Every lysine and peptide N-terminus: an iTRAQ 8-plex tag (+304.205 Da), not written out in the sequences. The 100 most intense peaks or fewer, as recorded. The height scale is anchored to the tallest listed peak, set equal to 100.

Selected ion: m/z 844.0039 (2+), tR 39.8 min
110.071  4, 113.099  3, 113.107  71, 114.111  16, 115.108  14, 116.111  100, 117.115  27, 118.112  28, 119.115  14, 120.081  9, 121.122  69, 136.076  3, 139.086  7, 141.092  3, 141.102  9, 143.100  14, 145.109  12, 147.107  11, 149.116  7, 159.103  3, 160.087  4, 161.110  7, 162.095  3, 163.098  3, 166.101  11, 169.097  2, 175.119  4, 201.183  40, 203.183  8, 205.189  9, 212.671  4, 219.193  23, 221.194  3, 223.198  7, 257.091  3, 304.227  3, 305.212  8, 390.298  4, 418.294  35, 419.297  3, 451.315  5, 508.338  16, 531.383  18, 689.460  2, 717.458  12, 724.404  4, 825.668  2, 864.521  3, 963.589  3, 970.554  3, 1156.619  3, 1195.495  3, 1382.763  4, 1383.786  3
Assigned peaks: y1 = 451.32, y2 = 508.34, y4 = 724.40, y6 = 970.55, y7 = 1156.62, b1 = 418.29, b2 = 531.38, b3 = 717.46, b4 = 864.52, b5 = 963.59, a1 = 390.30, a3 = 689.46, whole tag = 305.21, reporter = 113.11, reporter = 114.11, reporter = 115.11, reporter = 116.11, reporter = 117.12, reporter = 118.11, reporter = 119.12, reporter = 121.12, b1+i = 419.30
Hits:
1. LLWFVTDGK	firm, 99%
Calculated monoisotopic mass: 1685.9966 Da; Mass error: -2.0 ppm; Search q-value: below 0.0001; Protein match: Disco-interacting protein 2 homolog A (A0A3Q1GWV4); Observed mass: 1685.993 Da; Order taken from the database: T6-D7

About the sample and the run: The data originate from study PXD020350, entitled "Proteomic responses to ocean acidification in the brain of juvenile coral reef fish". The sample analysed here came from Acanthochromis polyacanthus. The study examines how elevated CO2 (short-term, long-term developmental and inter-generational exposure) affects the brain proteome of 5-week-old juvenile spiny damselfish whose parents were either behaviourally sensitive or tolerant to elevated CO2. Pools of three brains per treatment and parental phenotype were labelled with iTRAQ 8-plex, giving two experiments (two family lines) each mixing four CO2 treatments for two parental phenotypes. Recorded for this sample: material: whole brain; time: juvenile, 5 weeks old; extract: protein, tryptic peptides, SCX fractionated; mixed channels: control and elevated CO2 (short-term, long-term, inter-generational) for sensitive and tolerant parental phenotypes. The protein sample was treated with trypsin for digestion. MS instrument: Q Exactive HF.